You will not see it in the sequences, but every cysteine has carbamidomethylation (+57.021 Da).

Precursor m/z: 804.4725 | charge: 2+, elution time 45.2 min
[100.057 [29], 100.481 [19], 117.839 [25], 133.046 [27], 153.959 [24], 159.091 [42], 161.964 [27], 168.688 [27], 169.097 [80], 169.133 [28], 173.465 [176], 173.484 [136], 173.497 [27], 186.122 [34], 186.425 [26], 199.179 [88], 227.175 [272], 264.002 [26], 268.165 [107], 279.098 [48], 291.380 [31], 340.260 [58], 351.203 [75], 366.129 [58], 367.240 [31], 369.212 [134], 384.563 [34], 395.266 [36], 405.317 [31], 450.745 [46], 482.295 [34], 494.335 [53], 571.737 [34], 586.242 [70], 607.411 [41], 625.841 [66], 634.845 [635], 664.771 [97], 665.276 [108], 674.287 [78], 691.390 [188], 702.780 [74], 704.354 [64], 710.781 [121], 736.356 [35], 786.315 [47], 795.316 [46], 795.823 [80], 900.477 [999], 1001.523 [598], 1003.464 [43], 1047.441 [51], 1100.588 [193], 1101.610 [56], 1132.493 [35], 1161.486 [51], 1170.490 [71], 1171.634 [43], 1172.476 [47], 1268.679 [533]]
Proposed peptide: LLLPAVTPVTNENVK
Confidence in the match: 99%
Competing matches: none
PTMs: none
Elemental formula: C73H126N18O22
Monoisotopic mass: 1606.9294 Da
Intensity explained: 65%
Cleavages seen: 7 of 14
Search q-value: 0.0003
Protein's organism: Schizosaccharomyces japonicus
Order not shown by the fragments: P8-V9, T10-K15
Peaks accounted for:
[100.057 [29] "unassigned", 100.481 [19] "unassigned", 117.839 [25] "unassigned", 133.046 [27] "unassigned", 153.959 [24] "unassigned", 159.091 [42] "unassigned", 161.964 [27] "unassigned", 168.688 [27] "unassigned", 169.097 [80] "int PA", 169.133 [28] "unassigned", 173.465 [176] "unassigned", 173.484 [136] "unassigned", 173.497 [27] "unassigned", 186.122 [34] "unassigned", 186.425 [26] "unassigned", 199.179 [88] "a2", 227.175 [272] "b2", 264.002 [26] "unassigned", 268.165 [107] "int PAV", 279.098 [48] "unassigned", 291.380 [31] "unassigned", 340.260 [58] "b3", 351.203 [75] "unassigned", 366.129 [58] "unassigned", 367.240 [31] "unassigned", 369.212 [134] "int PAVT", 384.563 [34] "unassigned", 395.266 [36] "int LLPA", 405.317 [31] "unassigned", 450.745 [46] "y8++", 482.295 [34] "unassigned", 494.335 [53] "unassigned", 571.737 [34] "unassigned", 586.242 [70] "unassigned", 607.411 [41] "b6", 625.841 [66] "y12-H2O++", 634.845 [635] "y12++", 664.771 [97] "unassigned", 665.276 [108] "unassigned", 674.287 [78] "unassigned", 691.390 [188] "y13++", 702.780 [74] "unassigned", 704.354 [64] "y6", 710.781 [121] "unassigned", 736.356 [35] "unassigned", 786.315 [47] "unassigned", 795.316 [46] "unassigned", 795.823 [80] "unassigned", 900.477 [999] "y8", 1001.523 [598] "y9", 1003.464 [43] "unassigned", 1047.441 [51] "unassigned", 1100.588 [193] "y10", 1101.610 [56] "unassigned", 1132.493 [35] "unassigned", 1161.486 [51] "unassigned", 1170.490 [71] "unassigned", 1171.634 [43] "y11", 1172.476 [47] "unassigned", 1268.679 [533] "y12"]

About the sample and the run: Taxonomy: Schizosaccharomyces japonicus. Sample conditions: material: vegetative cells; genotype: Pab2-TurboID fusion; treatment: bait: Pab2-TurboID proximity labeling; extract: streptavidin enrichment of biotinylated proteins. Proteolysis was carried out with trypsin. Instrument and fragmentation method: Orbitrap Fusion, HCD.